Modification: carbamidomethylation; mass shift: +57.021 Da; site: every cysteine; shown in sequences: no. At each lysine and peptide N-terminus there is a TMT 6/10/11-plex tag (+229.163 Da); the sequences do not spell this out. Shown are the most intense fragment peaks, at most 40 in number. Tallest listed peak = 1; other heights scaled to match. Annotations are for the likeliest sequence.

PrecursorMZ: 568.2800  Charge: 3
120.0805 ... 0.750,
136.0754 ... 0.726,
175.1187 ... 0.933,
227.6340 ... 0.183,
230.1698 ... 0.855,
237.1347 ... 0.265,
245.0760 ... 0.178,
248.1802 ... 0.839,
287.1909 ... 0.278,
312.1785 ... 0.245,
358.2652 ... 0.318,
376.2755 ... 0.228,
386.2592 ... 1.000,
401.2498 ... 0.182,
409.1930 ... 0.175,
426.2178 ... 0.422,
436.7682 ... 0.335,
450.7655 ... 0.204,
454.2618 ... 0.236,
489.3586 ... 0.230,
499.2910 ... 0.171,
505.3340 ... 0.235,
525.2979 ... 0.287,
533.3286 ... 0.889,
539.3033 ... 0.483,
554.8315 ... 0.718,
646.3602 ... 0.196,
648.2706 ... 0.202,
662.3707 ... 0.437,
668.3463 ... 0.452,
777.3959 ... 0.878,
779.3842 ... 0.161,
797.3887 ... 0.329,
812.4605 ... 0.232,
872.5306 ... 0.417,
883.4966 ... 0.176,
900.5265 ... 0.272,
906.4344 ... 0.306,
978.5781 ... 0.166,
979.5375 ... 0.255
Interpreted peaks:
- 175.1187: y1
- 312.1785: y2
- 426.2178: y3
- 539.3033: y4
- 668.3463: y5
- 797.3887: y6
- 287.1909: b1
- 386.2592: b2
- 533.3286: b3
- 662.3707: b4
- 777.3959: b5
- 906.4344: b6
- 409.1930: y3-NH3
- 779.3842: y6-H2O
- 358.2652: a2
- 505.3340: a3
- 245.0760: int(ED)
- 120.0805: F immonium
- 230.1698: tag ion
Peptide call: GVFEDEEELNHR (almost certain)
Calculated monoisotopic mass: 1701.8161 Da; Error: +1.2 ppm; Matched intensity: 59%; Protein match: Poly(A) polymerase gamma (PAPOLG, Q9BWT3); Protein positions: 49-60; Protein's organism: Homo sapiens; Cleavage: one end was not made by the enzyme; Order not fixed by the main ion series: none

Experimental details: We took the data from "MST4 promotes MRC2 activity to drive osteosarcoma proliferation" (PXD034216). Species of origin: Homo sapiens. Experimental condition: strain: SaOS-2; material: osteosarcoma cells; tmt mix: MST4 overexpression and empty vector control, three replicates each. Protein digestion was performed with trypsin. Tandem mass spectra were obtained on Orbitrap Fusion by means of HCD fragmentation.